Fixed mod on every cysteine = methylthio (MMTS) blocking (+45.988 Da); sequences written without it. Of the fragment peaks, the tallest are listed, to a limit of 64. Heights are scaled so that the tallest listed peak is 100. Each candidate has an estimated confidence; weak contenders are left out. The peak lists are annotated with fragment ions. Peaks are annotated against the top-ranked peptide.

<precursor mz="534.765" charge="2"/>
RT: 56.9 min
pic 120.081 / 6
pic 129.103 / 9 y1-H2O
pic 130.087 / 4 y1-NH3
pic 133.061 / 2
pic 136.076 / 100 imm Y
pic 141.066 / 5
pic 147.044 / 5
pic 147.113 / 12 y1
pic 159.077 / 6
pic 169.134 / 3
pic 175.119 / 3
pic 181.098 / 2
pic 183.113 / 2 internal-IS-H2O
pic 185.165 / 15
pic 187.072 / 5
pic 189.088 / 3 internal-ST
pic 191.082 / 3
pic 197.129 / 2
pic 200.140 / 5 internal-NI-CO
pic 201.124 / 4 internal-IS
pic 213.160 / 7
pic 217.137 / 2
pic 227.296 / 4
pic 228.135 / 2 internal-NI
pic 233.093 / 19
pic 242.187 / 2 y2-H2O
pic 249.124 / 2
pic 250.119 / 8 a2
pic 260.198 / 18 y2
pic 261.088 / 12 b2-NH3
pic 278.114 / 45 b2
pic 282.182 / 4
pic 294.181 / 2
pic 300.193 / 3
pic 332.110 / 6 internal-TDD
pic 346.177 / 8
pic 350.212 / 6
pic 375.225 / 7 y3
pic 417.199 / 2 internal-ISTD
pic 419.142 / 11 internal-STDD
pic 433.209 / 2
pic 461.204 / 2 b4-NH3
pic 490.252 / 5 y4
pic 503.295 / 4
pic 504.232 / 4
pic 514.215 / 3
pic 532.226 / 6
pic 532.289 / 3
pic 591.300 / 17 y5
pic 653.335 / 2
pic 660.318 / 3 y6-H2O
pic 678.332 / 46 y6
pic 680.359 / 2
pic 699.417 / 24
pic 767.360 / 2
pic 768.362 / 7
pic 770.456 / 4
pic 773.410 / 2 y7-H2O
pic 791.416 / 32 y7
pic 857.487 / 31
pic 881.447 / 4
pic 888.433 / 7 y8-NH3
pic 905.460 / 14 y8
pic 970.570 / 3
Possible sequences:
1) YNISTDDLK, probability 99%
Modifications: none; Calculated monoisotopic mass: 1067.5135 Da; Explained intensity: 64%; Observed mass: 1067.515 Da

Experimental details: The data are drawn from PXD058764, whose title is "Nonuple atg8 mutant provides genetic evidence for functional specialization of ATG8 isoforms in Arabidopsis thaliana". Sample source (organism): Arabidopsis thaliana. Recorded for this sample: strain: Col-0; material: seedlings, 7-day-old; extract: streptavidin pull-down of biotinylated proteins, on-bead trypsin digest. Protease used: trypsin. Note that the data were acquired on Orbitrap Exploris 480 with HCD fragmentation.